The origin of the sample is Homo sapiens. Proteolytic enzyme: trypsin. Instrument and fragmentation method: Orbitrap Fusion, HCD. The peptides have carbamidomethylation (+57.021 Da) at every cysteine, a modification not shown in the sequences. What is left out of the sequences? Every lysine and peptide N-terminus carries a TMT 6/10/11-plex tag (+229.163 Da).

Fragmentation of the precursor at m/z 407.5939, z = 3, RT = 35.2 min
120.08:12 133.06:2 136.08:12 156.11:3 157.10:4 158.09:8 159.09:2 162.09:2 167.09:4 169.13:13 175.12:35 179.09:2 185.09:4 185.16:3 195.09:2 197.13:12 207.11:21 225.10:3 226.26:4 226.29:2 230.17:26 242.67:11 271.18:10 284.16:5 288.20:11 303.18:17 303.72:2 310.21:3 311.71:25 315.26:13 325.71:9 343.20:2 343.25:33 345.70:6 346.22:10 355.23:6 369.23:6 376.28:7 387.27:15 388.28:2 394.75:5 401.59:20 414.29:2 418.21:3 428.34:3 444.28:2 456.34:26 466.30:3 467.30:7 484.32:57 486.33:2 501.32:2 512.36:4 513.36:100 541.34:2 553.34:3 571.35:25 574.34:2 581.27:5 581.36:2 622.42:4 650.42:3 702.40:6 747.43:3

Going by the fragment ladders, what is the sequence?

The precursor is at m/z 407.5939, its charge is 3+, and its neutral mass is 1219.760 Da.

y series, read from the C-terminus, beginning at water plus a proton (19.018):
y1 175.12: +156.10 = R
y2 288.20: +113.08 = L/I
y3 387.27: +99.07 = V
y4 484.32: +97.05 = P
y5 571.35: +87.03 = S
Delta (MH+ - last y): 649.42 = an unresolved gap

From a start of one proton (1.007), the b ions read from the N-terminal end:
b1 343.25: +342.24 = L/I with the terminal +229.16
b2 456.34: +113.09 = L/I
b3 513.36: +57.02 = G
b4 650.42: +137.06 = H

Matched peptide: LLGHSPVLR. Calculated mass: 1219.760 Da. Caveat: nothing in these steps tells L from I.

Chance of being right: 99%
Labelled peaks: 513.36: b3, 484.32: y4, 175.12: y1, 343.25: b1, 456.34: b2, 230.17: cleaved tag, 571.35: y5, 401.59: parent-H2O+++, 387.27: y3, 169.13: int. PV-CO, 315.26: a1, 197.13: int. PV, 288.20: y2, 242.67: y4++, 271.18: y2-NH3, 325.71: b4++, 158.09: y1-NH3, 345.70: y6-H2O++, 369.23: b5++, 284.16: int. SPV, 167.09: int. GH-CO, 185.09: int. SP, 157.10: int. SP-CO, 622.42: a4, 428.34: a2, 310.21: int. PVL, 650.42: b4, 747.43: y7-H2O, 553.34: y5-H2O, 225.10: int. HS, 195.09: int. GH